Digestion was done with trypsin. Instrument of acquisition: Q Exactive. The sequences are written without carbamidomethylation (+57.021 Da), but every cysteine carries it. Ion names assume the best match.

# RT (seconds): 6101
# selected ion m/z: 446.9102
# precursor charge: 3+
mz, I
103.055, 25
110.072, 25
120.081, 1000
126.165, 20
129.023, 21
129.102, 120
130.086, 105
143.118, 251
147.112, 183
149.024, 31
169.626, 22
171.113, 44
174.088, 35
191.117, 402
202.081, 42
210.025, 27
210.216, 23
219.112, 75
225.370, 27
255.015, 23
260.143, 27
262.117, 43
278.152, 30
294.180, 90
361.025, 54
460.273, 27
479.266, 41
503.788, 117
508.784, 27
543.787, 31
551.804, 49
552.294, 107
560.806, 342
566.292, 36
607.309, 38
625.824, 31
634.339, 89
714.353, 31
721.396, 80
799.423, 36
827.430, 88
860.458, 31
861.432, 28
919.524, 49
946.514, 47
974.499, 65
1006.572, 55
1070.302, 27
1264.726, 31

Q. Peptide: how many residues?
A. It contains 11 residues.

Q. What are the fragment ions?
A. 147.112 -> y_1, 294.180 -> y_2, 919.524 -> y_7, 460.273 -> y_7++, 1006.572 -> y_8, 503.788 -> y_8++, 560.806 -> y_9++, 634.339 -> y_10++, 219.112 -> b_2, 129.102 -> y_1-H2O, 130.086 -> y_1-NH3, 260.143 -> y_4-NH3++, 551.804 -> y_9-H2O++, 552.294 -> y_9-NH3++, 625.824 -> y_10-NH3++, 191.117 -> a_2, 174.088 -> int NS-CO, 202.081 -> int NS, 262.117 -> int FN, 120.081 -> imm F

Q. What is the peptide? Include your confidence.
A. AFNSNIRELFK [99%]

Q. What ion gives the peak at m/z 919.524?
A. Ion y_7 is the peak at m/z 919.524: the last 7 residues (NIRELFK), charge 1+.

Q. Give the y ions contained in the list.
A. y1, y2, y7, y8, y9 and y10.

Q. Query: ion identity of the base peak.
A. Peak m/z 120.081 -> imm F: the immonium ion of phenylalanine.

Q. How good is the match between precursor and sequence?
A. Calculated m/z: 446.9103; error: -0.3 ppm.